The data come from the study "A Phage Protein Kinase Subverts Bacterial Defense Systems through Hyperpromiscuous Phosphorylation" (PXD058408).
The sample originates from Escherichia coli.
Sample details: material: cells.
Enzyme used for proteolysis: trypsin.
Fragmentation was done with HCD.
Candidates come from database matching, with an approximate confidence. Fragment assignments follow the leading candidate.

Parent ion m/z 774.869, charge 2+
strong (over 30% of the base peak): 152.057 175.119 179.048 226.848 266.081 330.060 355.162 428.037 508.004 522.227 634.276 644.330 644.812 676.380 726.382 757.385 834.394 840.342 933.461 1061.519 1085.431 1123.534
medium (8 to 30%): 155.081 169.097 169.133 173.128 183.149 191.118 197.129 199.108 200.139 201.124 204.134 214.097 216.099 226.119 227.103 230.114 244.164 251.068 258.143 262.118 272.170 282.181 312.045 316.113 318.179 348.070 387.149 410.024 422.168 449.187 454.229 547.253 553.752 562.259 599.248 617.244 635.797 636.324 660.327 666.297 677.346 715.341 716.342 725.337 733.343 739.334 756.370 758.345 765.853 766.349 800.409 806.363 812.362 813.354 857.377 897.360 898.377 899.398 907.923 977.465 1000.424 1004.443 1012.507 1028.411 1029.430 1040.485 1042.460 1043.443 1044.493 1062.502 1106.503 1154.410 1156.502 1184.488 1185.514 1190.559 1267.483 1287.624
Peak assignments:
| m/z | ion |
|---|---|
| 204.134 | y2 |
| 262.118 | b2 |
| 318.179 | y3 |
| 547.253 | y5 |
| 599.248 | b5-NH3 |
| 617.244 | y6-NH3 |
| 634.276 | y6 |
| 635.797 | y12-NH3++ |
| 715.341 | b6 |
| 733.343 | y7 |
| 765.853 | parent-H2O++ |
| 766.349 | parent-NH3++ |
| 834.394 | y8 |
| 933.461 | y9 |
| 1044.493 | y10-NH3 |
| 1061.519 | y10 |
| 1190.559 | y11 |
| 1287.624 | y12 |
Call: FNPEQVTVSNDNGK
Probability: 99%
Other possibilities: none
From protein: Nicotinate phosphoribosyltransferase (pncB, Q8XDE8) | Organism: Escherichia coli | Observed mass: 1547.723 Da | Order taken from the database: F1-N2, N10-D11, G13-K14